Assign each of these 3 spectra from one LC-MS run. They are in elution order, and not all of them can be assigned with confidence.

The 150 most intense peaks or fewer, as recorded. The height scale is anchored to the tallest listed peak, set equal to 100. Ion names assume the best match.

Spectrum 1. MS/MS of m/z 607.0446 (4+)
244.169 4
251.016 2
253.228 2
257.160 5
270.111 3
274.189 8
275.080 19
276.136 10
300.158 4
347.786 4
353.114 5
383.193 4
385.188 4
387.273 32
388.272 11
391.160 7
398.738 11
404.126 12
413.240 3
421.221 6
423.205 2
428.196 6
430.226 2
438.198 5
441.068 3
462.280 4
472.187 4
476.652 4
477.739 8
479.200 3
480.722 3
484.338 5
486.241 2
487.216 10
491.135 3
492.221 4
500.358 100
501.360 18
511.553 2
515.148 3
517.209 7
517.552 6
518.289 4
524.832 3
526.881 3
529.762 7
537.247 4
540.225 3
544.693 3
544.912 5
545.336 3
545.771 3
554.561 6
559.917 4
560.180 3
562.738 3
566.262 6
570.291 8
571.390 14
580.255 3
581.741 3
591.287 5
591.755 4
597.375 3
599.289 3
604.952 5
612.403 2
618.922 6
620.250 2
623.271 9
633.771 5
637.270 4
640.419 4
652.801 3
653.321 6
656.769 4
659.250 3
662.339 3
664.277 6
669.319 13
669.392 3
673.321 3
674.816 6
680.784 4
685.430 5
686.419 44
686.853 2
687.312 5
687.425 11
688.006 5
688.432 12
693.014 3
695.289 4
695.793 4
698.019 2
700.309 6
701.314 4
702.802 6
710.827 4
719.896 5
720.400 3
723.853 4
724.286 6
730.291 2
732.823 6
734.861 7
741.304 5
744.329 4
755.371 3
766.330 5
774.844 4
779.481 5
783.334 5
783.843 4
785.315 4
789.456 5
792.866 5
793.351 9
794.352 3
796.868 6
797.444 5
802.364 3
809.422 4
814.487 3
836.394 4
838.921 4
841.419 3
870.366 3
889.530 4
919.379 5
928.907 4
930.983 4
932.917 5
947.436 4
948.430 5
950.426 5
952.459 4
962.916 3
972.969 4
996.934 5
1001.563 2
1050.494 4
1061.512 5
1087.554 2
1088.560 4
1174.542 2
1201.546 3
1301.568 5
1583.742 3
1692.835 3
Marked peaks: y2-NH3 (257.160), y2 (274.189), b2 (275.080), internal-N[Deamidated]AL (300.158), y3 (387.273), internal-FQN[Deamidated] (391.160), b3 (404.126), internal-N[Deamidated]ALI (413.240), y4 (500.358), y4 13C (501.360), b4 (517.209), y5 (571.390), b15^3 (618.922), b5 (664.277), y6-NH3 (669.392), y6 (686.419), y6 13C (687.425), b11-H2O^2 (695.289), b11-NH3^2 (695.793), b12^2 (732.823), y7-NH3 (797.444), y7 (814.487), b14^2 (870.366), b15-NH3^2 (919.379), y9-NH3 (1001.563)
Best match: NC[Carbamidomethyl]ELFEKHGEYGFQN[Deamidated]ALIVR (good)
Intensity explained: 37%

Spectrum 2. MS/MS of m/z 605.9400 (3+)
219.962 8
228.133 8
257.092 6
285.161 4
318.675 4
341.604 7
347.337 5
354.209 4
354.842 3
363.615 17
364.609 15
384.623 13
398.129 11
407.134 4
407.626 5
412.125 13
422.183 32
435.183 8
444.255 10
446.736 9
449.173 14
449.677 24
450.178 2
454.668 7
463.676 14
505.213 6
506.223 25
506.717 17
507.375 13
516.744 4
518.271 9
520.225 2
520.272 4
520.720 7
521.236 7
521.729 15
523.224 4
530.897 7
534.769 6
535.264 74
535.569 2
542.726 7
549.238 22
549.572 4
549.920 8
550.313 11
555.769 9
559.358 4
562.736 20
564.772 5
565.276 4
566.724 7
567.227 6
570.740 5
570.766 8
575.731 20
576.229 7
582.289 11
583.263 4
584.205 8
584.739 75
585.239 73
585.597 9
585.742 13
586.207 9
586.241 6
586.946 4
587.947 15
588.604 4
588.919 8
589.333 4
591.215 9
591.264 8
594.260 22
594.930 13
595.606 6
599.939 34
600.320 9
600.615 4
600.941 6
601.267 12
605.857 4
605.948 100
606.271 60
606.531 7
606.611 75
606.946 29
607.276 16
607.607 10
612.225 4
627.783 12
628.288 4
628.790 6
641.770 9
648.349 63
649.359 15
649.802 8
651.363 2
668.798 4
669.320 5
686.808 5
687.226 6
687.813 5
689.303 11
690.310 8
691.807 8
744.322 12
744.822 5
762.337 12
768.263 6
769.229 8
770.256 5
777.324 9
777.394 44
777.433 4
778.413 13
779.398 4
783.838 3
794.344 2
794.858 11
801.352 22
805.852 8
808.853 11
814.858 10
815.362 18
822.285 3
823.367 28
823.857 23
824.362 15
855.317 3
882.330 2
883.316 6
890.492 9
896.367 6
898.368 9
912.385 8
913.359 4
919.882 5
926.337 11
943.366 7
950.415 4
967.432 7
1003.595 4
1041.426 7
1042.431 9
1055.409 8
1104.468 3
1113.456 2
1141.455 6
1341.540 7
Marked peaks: b3 (228.133), y3 (422.183), y4 (535.264), y14^3 (549.238), y14^3 13C (549.572), precursor-H2O^3 (599.939), y5 (648.349), y11^2 (686.808), y12^2 (744.322), y12^2 13C (744.822), y6 (777.394), y13^2 (794.858), y14-NH3^2 (814.858), y14-NH3^2 13C (815.362), y14^2 (823.367), y7 (890.492), b9 (926.337)
Best match: GLGTDEDSLIEIIC[Carbamidomethyl]SR with a calcium ion in place of two protons (+37.947 Da); the site is not settled (good)

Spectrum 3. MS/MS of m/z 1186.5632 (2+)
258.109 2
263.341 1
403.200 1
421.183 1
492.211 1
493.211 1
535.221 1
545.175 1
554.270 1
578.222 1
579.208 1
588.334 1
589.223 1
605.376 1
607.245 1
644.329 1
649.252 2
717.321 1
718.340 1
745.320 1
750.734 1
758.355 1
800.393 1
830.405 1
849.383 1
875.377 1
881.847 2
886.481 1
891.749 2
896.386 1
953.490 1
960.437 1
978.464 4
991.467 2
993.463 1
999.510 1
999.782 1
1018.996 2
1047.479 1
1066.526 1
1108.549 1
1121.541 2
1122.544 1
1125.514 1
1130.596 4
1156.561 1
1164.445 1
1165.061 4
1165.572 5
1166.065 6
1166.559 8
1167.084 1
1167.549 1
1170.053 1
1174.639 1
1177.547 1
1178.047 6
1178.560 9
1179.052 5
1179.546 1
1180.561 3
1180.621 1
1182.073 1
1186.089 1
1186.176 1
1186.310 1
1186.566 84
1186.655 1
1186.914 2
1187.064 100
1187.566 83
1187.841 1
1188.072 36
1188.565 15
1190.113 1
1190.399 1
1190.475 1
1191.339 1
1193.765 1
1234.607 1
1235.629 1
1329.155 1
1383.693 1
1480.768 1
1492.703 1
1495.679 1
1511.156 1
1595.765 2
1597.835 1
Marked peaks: a3 (421.183), internal-YQEA (492.211), internal-YQEA 13C (493.211), b4 (578.222), b5 (649.252), y5 (717.321), y6 (830.405), y16-H2O^2 (953.490), y7-NH3 (960.437), b8 (991.467), y8-NH3 (1047.479), y9 (1121.541), y9 13C (1122.544), precursor-H2O^2 (1177.547), precursor-NH3^2 (1178.047), precursor^2 (1186.566), precursor^2 13C (1187.064), precursor^2 13C2 (1187.566), precursor^2 13C3 (1188.072), y10 (1234.607), y12 (1480.768), y13 (1595.765)
Best match: [Carbamyl]-NYQEAKDVFLGSFLYEYSR (fair)

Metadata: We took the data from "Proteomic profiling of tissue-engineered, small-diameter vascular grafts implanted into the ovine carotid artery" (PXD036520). The biological source of the sample is Ovis aries. Protease: trypsin. The instrument in this experiment was timsTOF Pro.